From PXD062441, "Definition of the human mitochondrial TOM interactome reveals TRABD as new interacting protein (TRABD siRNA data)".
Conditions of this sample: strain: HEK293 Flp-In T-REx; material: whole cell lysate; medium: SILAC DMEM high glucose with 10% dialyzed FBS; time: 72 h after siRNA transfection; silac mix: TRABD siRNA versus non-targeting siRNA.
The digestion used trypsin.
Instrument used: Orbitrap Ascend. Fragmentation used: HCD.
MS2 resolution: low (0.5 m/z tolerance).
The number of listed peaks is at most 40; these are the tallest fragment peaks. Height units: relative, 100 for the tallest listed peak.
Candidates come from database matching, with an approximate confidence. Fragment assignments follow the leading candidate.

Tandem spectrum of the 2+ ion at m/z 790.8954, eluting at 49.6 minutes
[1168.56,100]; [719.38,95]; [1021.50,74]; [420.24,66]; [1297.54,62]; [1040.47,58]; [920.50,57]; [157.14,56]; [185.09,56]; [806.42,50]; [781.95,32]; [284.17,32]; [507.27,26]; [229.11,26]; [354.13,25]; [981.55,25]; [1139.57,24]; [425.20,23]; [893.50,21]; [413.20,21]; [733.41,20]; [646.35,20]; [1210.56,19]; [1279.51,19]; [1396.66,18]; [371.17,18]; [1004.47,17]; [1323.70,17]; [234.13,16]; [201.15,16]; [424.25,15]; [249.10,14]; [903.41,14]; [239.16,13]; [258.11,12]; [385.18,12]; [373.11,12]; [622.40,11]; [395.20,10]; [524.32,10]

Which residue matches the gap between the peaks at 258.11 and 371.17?
The observed gap, 113.06, agrees with the residue mass of leucine or isoleucine (L/I), 113.08.

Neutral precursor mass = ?
1579.776 Da, found by subtracting 1.00728 from the m/z and multiplying the difference by 2.

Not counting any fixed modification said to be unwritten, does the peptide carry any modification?
Yes, it has carbamidomethylation on C7 and a heavy SILAC label on K14.

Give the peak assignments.
y4 = 420.24; y6 = 646.35; y7 = 733.41; y8 = 893.50; y9 = 1040.47; y10 = 1139.57; y11 = 1210.56; y12 = 1323.70; b2 = 258.11; b3 = 371.17; b3-NH3 = 354.13; b4-H2O = 424.25; b4-NH3 = 425.20; b5-NH3 = 524.32; a9 = 1004.47; parent-H2O++ = 781.95

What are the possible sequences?
QELAVFC(cam)SPEPPAK(+8)
Assignment confidence: near certain, 99%

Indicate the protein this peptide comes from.
Talin-1 (TLN1, Q9Y490), residues 2155 to 2168.